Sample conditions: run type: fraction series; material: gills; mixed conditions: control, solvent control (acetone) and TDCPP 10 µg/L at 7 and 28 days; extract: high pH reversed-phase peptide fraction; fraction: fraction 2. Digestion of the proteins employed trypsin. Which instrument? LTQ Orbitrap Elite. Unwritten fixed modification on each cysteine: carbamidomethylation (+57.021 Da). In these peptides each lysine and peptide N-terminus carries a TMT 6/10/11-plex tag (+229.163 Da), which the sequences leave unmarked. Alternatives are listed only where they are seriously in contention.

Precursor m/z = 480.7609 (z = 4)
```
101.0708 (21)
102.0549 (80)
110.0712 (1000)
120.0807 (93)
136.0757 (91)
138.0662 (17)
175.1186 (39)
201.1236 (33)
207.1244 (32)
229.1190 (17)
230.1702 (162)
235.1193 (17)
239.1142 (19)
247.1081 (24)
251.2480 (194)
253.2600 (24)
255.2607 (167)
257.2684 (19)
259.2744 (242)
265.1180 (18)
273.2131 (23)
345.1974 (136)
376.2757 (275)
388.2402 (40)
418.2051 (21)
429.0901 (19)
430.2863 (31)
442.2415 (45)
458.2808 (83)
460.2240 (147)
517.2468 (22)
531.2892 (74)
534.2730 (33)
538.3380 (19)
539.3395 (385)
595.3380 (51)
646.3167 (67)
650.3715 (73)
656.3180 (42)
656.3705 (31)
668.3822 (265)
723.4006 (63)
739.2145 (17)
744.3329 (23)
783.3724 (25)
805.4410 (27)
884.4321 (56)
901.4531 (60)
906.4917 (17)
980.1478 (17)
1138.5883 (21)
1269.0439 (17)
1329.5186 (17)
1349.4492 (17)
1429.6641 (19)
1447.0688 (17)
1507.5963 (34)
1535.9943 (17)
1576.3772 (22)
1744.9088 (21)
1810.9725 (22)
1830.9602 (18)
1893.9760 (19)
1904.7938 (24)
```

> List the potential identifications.
DDGRLDITHEYK (confident, 99%)

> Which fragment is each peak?
376.2757 y1, 539.3395 y2, 668.3822 y3, 805.4410 y4, 906.4917 y5, 345.1974 b1, 460.2240 b2, 517.2468 b3, 901.4531 b6, 650.3715 y3-H2O, 656.3180 b4-NH3, 884.4321 b6-NH3, 201.1236 int. LD-CO, 229.1190 int. LD, 239.1142 int. TH, 442.2415 int. DGRL, 102.0549 E immonium, 110.0712 H immonium, 136.0757 Y immonium, 230.1702 whole tag

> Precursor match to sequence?
The error is -0.5 ppm, given a calculated m/z of 480.7611.

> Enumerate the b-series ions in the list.
b1, b2, b3 and b6.

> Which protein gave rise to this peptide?
Transglutaminase 1 (MGAL_10B082882, A0A8B6EMR0), residues 623 to 634 (not unique: other genes encoding it, 1).